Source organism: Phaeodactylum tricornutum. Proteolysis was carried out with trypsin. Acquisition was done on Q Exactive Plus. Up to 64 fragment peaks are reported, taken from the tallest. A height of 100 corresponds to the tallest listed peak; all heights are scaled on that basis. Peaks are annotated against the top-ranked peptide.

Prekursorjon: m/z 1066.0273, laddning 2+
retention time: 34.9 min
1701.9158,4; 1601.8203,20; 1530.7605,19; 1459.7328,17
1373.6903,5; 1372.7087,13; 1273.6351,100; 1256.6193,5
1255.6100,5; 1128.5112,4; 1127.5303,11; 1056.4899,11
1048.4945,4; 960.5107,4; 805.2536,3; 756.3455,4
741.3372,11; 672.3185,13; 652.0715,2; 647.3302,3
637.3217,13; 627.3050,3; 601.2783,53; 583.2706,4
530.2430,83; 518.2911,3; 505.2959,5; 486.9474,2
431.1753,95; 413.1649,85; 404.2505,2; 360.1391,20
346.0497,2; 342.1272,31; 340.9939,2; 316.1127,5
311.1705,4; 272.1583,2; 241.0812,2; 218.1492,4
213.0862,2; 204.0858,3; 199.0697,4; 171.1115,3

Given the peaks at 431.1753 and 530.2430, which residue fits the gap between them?
Between the peaks lies a gap of 99.0677, matching valine (V), for which the residue mass is 99.0684.

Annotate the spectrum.
* 218.1492 = y2 +AK
* 404.2505 = y4 +SV
* 518.2911 = y5 +N
* 647.3302 = y6 +E
* 960.5107 = y9 +ANK
* 1273.6351 = y12 +PSE
* 637.3217 = y12^2
* 1372.7087 = y13 +V
* 1459.7328 = y14 +S
* 1530.7605 = y15 +A
* 1601.8203 = y16 +A
* 360.1391 = b3 +[Acetyl]-TDT
* 431.1753 = b4 +A
* 530.2430 = b5 +V
* 601.2783 = b6 +A
* 672.3185 = b7 +A
* 1255.6100 = y12-H2O
* 1256.6193 = y12-NH3
* 241.0812 = b2-H2O
* 342.1272 = b3-H2O
* 413.1649 = b4-H2O
* 583.2706 = b6-H2O
* 741.3372 = b8-H2O
* 171.1115 = internal AV
* 272.1583 = internal TAV
* 627.3050 = internal PSEANK

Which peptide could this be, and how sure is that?
#1 [Acetyl]-TDTAVAASVPSEANKENSVAK (prob. 0.99)

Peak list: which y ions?
y2, y4, y5, y6, y9, y12, y13, y14, y15 and y16.

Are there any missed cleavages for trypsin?
1, on the C-terminal side of K15.